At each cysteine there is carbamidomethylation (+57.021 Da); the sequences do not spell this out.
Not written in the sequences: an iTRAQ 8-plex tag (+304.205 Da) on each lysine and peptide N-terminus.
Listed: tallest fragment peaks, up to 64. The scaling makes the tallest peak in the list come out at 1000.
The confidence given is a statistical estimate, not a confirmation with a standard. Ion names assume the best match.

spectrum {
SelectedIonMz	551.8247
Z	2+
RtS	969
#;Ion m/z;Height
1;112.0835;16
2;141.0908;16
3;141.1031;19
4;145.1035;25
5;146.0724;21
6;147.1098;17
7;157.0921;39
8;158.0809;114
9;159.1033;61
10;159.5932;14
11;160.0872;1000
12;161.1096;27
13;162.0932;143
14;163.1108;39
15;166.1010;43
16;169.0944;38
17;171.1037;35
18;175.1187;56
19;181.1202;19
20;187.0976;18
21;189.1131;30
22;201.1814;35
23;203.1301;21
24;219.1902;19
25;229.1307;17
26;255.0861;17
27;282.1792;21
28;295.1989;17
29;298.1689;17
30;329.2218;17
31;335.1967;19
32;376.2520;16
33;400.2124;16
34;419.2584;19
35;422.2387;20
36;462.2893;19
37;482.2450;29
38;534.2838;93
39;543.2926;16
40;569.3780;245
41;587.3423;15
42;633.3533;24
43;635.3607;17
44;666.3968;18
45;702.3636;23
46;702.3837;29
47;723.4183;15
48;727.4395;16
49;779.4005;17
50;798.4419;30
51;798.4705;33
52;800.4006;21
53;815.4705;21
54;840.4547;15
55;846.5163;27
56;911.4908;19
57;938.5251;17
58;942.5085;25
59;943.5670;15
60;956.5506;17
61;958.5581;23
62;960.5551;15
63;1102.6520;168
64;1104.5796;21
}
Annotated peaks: y1 (175.1187), b2 (419.2584), b3 (534.2838), y5 (569.3780), y6-H2O (666.3968), b5 (702.3636), y7-H2O (723.4183), b6 (815.4705), parent (1102.6520)
Top candidate: GGDPALIR
How sure: 95%
Explained intensity: 21% | Source protein: Serine--tRNA ligase, cytoplasmic (Sars1, P26638) | Residues: 13-20 | Species: Mus musculus

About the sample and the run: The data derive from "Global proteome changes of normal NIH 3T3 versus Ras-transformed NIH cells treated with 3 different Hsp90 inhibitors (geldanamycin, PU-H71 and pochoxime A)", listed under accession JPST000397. Sample from Mus musculus. Experimental condition: material: cultured fibroblast cells; time: 24 h treatment; medium: DMEM with 10% fetal bovine serum; mixed in run: normal NIH-3T3 and Ras-transformed NIH-3T3 cells treated with vehicle (DMSO), geldanamycin, PU-H71 or pochoxime A. Enzyme: trypsin. Measurements were performed with TripleTOF 5600 as the instrument.